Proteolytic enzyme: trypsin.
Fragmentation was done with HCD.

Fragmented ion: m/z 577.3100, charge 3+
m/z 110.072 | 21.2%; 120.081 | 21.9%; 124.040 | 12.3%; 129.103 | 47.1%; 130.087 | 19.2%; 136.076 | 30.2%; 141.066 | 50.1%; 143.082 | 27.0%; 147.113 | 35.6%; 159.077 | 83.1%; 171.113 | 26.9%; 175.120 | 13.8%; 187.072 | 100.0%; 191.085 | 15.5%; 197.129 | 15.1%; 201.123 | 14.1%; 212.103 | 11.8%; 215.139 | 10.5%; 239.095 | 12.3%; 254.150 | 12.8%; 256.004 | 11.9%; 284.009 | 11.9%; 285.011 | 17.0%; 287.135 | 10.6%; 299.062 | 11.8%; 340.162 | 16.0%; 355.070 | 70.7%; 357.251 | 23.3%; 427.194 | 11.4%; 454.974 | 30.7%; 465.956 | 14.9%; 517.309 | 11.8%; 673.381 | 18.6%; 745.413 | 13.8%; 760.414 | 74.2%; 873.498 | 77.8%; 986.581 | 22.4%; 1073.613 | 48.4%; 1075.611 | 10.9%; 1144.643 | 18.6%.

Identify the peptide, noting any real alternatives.
GELGAGTASILSC[+57.0215]RPLK (highly likely, 90%)

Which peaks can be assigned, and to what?
y1-H2O 129.103, y1-NH3 130.087, y1 147.113, a2 159.077, LG internal 171.113, b2 187.072, SI internal 201.123, GAGT internal 287.135, y3 357.251, y5 673.381, y6 760.414, y7 873.498, y8 986.581, y9 1073.613, y10 1144.643

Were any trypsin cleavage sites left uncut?
Count: 0.

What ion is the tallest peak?
The peak at m/z 187.072 comes from b2, that is, the first 2 residues (GE), charge 1+.